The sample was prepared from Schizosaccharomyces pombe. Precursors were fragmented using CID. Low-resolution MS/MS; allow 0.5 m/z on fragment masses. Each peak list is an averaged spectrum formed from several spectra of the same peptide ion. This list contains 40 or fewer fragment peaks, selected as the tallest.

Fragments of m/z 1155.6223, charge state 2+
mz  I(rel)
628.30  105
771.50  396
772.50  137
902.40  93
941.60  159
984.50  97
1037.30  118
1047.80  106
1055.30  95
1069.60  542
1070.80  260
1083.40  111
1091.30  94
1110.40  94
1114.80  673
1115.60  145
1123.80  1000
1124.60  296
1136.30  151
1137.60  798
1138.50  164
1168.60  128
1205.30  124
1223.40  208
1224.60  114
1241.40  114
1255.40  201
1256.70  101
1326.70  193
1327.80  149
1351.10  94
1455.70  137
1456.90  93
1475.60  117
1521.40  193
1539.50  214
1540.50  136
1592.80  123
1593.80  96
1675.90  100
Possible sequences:
#1 ESGALLM[Oxidation]HEASVGAGLPIISTLK	90%
Elemental formula: C101H172N26O33S
Monoisotopic mass: 2309.2301 Da
Intensity explained: 42%
Bond coverage: 10 of 22
From protein: Homoserine dehydrogenase (hom6, O94671)
Protein positions: 142-164
Protein's organism: Schizosaccharomyces pombe
Residues the ladder does not order: G3-M7, G13-A14, G15-L16, P17-K23
Fragment ions:
ion	m/z
y13 2+	628.30
y7	771.50
y7 isotope	772.50
y9	941.60
b9	984.50
b10-H2O	1037.30
y21 2+	1047.80
b10	1055.30
y11	1069.60
y22 2+	1091.30
y12	1168.60
b12-H2O	1223.40
b12-H2O isotope	1224.60
b12	1241.40
y14	1326.70
y14 isotope	1327.80
y15	1455.70
b16	1539.50
b16 isotope	1540.50
y16	1592.80
y16 isotope	1593.80